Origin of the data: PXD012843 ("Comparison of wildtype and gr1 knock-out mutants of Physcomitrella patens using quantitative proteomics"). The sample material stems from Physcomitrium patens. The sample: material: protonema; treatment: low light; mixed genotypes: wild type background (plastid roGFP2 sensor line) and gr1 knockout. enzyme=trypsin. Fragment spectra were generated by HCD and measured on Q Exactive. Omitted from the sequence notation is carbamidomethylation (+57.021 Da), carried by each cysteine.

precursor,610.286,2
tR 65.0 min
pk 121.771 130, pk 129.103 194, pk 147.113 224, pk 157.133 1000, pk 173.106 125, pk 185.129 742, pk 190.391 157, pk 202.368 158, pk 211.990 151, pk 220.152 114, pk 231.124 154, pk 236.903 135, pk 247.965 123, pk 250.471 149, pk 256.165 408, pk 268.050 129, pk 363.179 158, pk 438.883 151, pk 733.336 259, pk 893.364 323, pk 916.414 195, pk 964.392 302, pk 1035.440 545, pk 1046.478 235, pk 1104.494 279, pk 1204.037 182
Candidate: ALAACDNDLEK (prob. 0.75) or ALAACDNDIEK (prob. 0.20)
The sequence fits with Ile and with Leu.
Neutral mass: 1218.557 Da
Peak labels for the first candidate: 147.113 y(1), 733.336 y(6), 893.364 y(7), 964.392 y(8), 1035.440 y(9), 185.129 b(2), 256.165 b(3), 129.103 y(1)-H2O, 157.133 a(2)